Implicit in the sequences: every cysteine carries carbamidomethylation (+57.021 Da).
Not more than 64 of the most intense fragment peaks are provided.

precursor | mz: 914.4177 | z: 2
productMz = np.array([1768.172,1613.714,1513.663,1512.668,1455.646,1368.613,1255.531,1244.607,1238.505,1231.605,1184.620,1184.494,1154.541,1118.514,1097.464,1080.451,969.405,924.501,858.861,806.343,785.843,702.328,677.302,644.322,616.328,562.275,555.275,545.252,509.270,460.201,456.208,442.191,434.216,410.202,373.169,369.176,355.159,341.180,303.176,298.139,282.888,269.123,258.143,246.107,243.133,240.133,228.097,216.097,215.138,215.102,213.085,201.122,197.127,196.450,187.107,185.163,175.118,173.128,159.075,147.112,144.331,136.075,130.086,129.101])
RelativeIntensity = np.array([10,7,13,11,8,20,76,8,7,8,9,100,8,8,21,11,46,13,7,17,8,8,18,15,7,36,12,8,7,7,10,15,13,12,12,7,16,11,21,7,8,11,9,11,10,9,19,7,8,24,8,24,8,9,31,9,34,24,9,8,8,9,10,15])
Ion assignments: 136.075 [imm Y], 159.075 [int TG], 173.128 [int VT-CO], 175.118 [y1], 187.107 [a2], 201.122 [int VT], 215.102 [b2], 216.097 [int SQ], 228.097 [int TGS-H2O], 240.133 [int VTG-H2O], 246.107 [int TGS], 258.143 [int VTG], 298.139 [b3-H2O], 303.176 [y2], 355.159 [b4-H2O], 373.169 [b4], 434.216 [y3], 442.191 [b5-H2O], 460.201 [b5], 545.252 [y4-NH3], 555.275 [b6-H2O], 562.275 [y4], 616.328 [a7], 644.322 [b7], 677.302 [y5], 806.343 [y6], 969.405 [y7], 1097.464 [y8], 1184.494 [y9], 1238.505 [y10-NH3], 1255.531 [y10], 1368.613 [y11], 1455.646 [y12], 1512.668 [y13], 1513.663 [y13 13C], 1613.714 [y14]
First choice: DVTGSLASQYEDQMQR, probability 90%
Mods: none
Monoisotopic mass: 1826.8105 Da
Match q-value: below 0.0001
Protein: Complement C3-like (LOC115582832, A0A671XQY0)
Species: Sparus aurata
Observed mass: 1826.821 Da

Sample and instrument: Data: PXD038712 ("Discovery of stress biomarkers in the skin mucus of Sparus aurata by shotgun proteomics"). Sample origin: Sparus aurata. The sample: material: skin mucus; treatment: hypoxia. Digestion of the proteins employed trypsin. Run on Q Exactive.